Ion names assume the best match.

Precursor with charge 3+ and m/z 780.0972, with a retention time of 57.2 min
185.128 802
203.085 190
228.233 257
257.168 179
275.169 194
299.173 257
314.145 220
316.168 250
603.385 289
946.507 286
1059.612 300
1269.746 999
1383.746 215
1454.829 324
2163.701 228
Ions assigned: 275.169 [y3], 603.385 [y6], 946.507 [y9], 1059.612 [y10], 1269.746 [y12], 1454.829 [y14], 185.128 [b2], 316.168 [b3], 203.085 [internal MA], 299.173 [internal NAI], 314.145 [internal AQN]
Proposed sequence: ALMAAQNAIANPLLDEVSLKGAK
Match confidence: 0.90
Could also be: none in contention
Chemical formula: C102H176N28O32S; Calculated mass: 2337.2726 Da; Share of listed intensity explained: 82%; Backbone bonds with an ion: 8 of 22; Protein's organism: Caulobacter vibrioides; Residues the ladder does not order: A1-L2, A4-I9, A10-N11, P12-L13, D15-V17, S18-K20, G21-K23

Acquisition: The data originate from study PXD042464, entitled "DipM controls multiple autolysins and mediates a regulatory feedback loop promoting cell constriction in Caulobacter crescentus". Source species: Caulobacter vibrioides. Conditions of this sample: strain: NA1000 derivative; material: cells; extract: anti-FLAG co-immunoprecipitation after formaldehyde crosslinking. Digestion was done with trypsin. Setup: Q Exactive Plus, HCD.